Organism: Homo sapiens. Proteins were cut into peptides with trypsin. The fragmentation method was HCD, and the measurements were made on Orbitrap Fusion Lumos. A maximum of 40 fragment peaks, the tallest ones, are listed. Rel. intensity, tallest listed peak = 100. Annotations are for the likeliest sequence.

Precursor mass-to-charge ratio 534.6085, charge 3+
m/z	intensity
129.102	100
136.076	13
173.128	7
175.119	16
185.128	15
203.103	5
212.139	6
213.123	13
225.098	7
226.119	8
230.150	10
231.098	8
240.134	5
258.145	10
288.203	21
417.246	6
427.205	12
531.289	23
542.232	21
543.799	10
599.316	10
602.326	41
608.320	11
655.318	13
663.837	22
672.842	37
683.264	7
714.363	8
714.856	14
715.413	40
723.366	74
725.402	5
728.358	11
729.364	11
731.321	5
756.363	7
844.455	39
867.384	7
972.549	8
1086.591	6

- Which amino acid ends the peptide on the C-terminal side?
  R, arginine.

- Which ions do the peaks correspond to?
  175.119 (y1+ +R), 288.203 (y2+ +L), 417.246 (y3+ +E), 531.289 (y4+ +N), 602.326 (y5+ +A), 715.413 (y6+ +L), 844.455 (y7+ +E), 972.549 (y8+ +K), 1086.591 (y9+ +N), 543.799 (y9++), 608.320 (y10++ +E), 672.842 (y11++ +E), 723.366 (y12++ +T), 258.145 (b2+ +[Carbamidomethyl]-VT), 599.316 (y10-H2O++), 663.837 (y11-H2O++), 714.856 (y12-NH3++), 240.134 (b2-H2O+), 129.102 (a1+), 230.150 (a2+), 185.128 (internal LA), 203.103 (internal TE-CO), 231.098 (internal TE)

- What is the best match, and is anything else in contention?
  [Carbamidomethyl]-VTEENKELANELR (good, 85%)

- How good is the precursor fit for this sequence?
  Theoretical m/z 534.6092; mass error -1.2 ppm.

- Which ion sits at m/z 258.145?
  m/z 258.145 corresponds to b2+, i.e. the first 2 residues (VT), charge 1+.

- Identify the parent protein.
  Thrombospondin-1 (THBS1, P07996), residues 301 to 313.

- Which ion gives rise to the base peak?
  The peak at m/z 129.102 is the ion a1+, which here means the first residue (V), charge 1+, minus CO.